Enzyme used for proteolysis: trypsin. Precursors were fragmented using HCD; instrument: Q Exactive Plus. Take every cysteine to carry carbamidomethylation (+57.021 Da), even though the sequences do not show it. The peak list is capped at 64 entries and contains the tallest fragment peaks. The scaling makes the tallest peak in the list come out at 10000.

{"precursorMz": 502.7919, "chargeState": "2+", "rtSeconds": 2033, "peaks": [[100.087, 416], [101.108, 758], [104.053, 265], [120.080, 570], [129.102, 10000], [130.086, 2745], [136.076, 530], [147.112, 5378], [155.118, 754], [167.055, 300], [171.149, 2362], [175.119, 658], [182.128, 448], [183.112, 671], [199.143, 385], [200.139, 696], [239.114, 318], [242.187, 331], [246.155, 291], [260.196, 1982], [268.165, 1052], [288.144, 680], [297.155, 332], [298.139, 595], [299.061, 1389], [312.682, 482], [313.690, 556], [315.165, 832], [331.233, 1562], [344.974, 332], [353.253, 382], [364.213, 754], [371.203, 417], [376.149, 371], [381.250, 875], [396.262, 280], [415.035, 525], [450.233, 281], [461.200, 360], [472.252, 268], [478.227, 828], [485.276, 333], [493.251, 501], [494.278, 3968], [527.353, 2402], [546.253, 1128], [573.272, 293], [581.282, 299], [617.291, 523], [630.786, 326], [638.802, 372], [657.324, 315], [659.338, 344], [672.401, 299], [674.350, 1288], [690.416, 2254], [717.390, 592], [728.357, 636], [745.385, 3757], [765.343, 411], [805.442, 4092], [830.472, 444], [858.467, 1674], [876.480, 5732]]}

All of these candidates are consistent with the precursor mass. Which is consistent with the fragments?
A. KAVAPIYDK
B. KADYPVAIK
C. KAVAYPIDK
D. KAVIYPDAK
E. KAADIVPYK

(B)

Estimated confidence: confident
Annotation: y1+ +K at 147.112, y2+ +I at 260.196, y3+ +A at 331.233, y5+ +PV at 527.353, y6+ +Y at 690.416, y7+ +D at 805.442, y8+ +A at 876.480, b2+ +KA at 200.139, b3+ +D at 315.165, b4+ +Y at 478.227, b5++ +P at 288.144, b6+ +V at 674.350, b7+ +A at 745.385, b8+ +I at 858.467, y1-H2O+ at 129.102, y1-NH3+ at 130.086, y2-H2O+ at 242.187, b2-H2O+ at 182.128, b2-NH3+ at 183.112, b3-H2O+ at 297.155, b3-NH3+ at 298.139, b4-NH3+ at 461.200, b6-NH3+ at 657.324, b7-NH3+ at 728.357, a1+ at 101.108, a4+ at 450.233, a7+ at 717.390, a8+ at 830.472, p-NH3++ at 494.278, internal-PVA at 268.165, internal-DYP at 376.149, internal-PVAI at 381.250, Imm-Y at 136.076